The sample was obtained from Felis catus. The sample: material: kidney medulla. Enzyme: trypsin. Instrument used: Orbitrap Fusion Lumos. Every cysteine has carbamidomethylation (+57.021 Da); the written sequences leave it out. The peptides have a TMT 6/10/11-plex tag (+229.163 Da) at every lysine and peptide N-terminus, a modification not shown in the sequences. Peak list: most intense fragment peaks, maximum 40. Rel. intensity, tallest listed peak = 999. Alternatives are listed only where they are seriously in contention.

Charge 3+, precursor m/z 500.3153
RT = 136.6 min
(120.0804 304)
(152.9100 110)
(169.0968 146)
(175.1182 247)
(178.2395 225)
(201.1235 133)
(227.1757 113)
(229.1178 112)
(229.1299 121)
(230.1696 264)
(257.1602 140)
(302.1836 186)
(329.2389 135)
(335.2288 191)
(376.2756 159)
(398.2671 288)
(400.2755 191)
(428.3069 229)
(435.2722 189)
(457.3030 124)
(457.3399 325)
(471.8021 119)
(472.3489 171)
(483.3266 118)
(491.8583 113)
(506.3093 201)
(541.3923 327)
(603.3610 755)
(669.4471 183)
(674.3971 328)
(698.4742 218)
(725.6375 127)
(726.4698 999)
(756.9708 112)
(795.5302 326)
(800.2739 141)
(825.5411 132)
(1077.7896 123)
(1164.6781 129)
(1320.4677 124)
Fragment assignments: y_1 = 175.1182, y_3 = 435.2722, y_4 = 506.3093, y_5 = 603.3610, y_5 2+ = 302.1836, y_6 = 674.3971, b_1 = 329.2389, b_2 = 428.3069, b_3 = 541.3923, b_5 = 669.4471, b_6 = 726.4698, b_7 = 825.5411, a_6 = 698.4742, internal AP = 169.0968, immonium F = 120.0804, intact tag = 230.1696
Peptide candidates:
#1 VVLAGGVAPALFR (99%)
Modifications: only the fixed ones
Molecular formula: C68[13C]4H120N17[15N]O16
Theoretical neutral mass: 1497.9234 Da
Precursor error: +0.4 ppm
Bonds covered: 10 of 12
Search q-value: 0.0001
Source protein: PH domain-containing protein (FERMT3, A0ABI8AMF2)
Position in protein: 167-179
Taxon: Felis catus